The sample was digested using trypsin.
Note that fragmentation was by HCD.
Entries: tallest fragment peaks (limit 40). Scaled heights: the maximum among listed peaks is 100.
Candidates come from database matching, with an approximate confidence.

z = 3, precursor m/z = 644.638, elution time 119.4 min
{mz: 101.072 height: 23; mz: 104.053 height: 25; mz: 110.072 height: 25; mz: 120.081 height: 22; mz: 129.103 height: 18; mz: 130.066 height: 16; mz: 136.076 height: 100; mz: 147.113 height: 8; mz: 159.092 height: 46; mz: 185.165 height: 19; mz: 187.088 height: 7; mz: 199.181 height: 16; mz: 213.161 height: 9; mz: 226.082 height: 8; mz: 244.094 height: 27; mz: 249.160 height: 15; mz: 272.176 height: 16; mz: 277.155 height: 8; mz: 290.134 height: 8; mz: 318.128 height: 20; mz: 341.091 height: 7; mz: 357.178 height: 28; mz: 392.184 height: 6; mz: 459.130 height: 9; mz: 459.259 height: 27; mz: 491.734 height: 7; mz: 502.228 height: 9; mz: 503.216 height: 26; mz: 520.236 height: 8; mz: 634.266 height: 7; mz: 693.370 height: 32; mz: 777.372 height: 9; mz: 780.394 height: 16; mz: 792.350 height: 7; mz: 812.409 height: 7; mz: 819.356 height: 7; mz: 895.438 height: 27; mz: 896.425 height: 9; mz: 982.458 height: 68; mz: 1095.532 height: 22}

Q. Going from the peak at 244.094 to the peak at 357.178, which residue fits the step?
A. A difference of 113.084 is observed; it matches leucine or isoleucine (L/I), residue mass 113.084.

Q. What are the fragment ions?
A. a1 at 101.072 | imm(M) at 104.053 | imm(H) at 110.072 | y1-H2O at 129.103 | imm(Y) at 136.076 | y1 at 147.113 | imm(W) at 159.092 | b2-H2O at 226.082 | b2 at 244.094 | internal-LY-CO at 249.160 | internal-LY at 277.155 | internal-MW-CO at 290.134 | internal-MW at 318.128 | b3 at 357.178 | internal-DLY at 392.184 | y5 at 459.259 | y10(2+) at 491.734 | b4-H2O at 502.228 | b4-NH3 at 503.216 | b4 at 520.236 | b5-NH3 at 634.266 | y7 at 693.370 | y8 at 780.394 | b6-H2O at 819.356 | y9 at 895.438 | y10 at 982.458 | y11 at 1095.532

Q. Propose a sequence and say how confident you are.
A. QDLYMWLSN[Deamidated]SPHGPSAK
Confidence: 99%

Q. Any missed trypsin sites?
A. There are none.